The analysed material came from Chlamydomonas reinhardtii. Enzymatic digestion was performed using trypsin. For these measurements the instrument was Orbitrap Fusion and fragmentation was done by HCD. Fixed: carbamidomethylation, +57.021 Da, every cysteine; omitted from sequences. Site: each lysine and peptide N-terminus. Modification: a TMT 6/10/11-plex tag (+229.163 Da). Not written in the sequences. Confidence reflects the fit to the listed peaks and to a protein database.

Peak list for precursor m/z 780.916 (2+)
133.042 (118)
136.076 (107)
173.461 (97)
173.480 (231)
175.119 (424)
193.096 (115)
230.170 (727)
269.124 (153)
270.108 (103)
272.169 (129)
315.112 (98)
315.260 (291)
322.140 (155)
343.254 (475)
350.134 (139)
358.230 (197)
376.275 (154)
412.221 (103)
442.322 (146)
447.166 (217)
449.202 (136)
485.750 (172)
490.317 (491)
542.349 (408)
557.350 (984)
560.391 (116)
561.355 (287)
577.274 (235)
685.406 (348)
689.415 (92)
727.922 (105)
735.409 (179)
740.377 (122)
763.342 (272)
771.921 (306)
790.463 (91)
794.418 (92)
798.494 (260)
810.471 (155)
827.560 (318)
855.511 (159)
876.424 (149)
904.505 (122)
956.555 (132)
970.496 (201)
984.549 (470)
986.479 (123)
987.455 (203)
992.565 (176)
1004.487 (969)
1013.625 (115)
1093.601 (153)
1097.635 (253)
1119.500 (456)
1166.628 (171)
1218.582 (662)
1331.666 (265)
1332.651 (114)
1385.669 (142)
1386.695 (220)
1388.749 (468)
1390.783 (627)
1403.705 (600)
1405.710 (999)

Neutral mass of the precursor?
1559.817 Da, found by subtracting 1.00728 from the m/z and multiplying the difference by 2.

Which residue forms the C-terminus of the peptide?
That is arginine (R).

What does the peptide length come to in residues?
The peptide has 11 residues.

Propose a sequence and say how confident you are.
LVDQLGEICER (near certain)

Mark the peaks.
133.042 = immonium C(cam), 175.119 = y1, 230.170 = tag ion, 315.260 = a1, 343.254 = b1, 442.322 = b2, 447.166 = y3-17, 557.350 = b3, 577.274 = y4, 685.406 = b4, 763.342 = y6, 771.921 = precursor-18^2+, 798.494 = b5, 855.511 = b6, 876.424 = y7, 956.555 = a7, 984.549 = b7, 986.479 = y8-18, 987.455 = y8-17, 1004.487 = y8, 1097.635 = b8, 1119.500 = y9, 1218.582 = y10, 1386.695 = b10

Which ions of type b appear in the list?
b1, b2, b3, b4, b5, b6, b7, b8 and b10.